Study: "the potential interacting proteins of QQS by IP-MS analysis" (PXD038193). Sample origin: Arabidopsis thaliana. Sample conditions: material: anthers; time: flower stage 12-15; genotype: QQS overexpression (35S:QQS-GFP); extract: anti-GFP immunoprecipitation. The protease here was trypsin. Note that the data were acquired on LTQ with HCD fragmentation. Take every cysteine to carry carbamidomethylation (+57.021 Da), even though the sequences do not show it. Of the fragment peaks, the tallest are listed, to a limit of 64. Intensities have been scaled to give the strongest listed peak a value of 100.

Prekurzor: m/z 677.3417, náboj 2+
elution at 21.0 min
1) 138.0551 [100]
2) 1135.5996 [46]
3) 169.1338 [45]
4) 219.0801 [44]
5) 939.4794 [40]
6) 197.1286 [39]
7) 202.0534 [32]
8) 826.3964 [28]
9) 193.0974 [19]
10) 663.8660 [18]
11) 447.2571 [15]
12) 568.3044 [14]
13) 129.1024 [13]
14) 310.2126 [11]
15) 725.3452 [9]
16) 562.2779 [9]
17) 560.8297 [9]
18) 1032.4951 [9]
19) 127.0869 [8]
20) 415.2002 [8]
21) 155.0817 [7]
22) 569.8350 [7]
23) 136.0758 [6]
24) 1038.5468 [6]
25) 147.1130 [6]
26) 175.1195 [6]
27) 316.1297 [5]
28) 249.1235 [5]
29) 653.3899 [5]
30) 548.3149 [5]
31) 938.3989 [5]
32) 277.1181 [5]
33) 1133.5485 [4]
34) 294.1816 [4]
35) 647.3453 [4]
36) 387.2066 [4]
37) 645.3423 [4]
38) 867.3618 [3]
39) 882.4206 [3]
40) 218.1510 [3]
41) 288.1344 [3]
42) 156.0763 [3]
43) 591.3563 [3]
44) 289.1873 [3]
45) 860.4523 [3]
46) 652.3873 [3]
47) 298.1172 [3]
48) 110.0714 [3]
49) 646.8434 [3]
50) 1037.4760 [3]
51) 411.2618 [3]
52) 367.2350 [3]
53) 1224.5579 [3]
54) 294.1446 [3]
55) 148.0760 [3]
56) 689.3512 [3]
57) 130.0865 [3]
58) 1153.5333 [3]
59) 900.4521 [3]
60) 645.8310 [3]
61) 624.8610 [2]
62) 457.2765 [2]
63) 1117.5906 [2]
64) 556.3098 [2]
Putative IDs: {"AM[Oxidation]PVITYDGTAAK": "very strong"}
Modified residues: oxidation on M2
Chemical formula: C59H96N14O20S
Theoretical neutral mass: 1352.6646 Da
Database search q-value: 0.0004
Peptide ends: one end was not made by the enzyme
Peak identities: y11 at 1135.5996 | b2 at 219.0801 | y9 at 939.4794 | y8 at 826.3964 | y5 at 447.2571 | y11(2+) at 568.3044 | y1-H2O at 129.1024 | internal PVI at 310.2126 | y7 at 725.3452 | y6 at 562.2779 | b4 at 415.2002 | b2-CH4SO at 155.0817 | Y immonium at 136.0758 | y10 at 1038.5468 | y1 at 147.1130 | b3 at 316.1297 | a4 at 387.2066 | precursor-CH4SO(2+) at 645.3423 | y2 at 218.1510 | a3 at 288.1344 | y3 at 289.1873 | internal PVIT at 411.2618 | internal PVITYD at 689.3512 | y1-NH3 at 130.0865 | b9-CH4SO at 900.4521 | y11-H2O at 1117.5906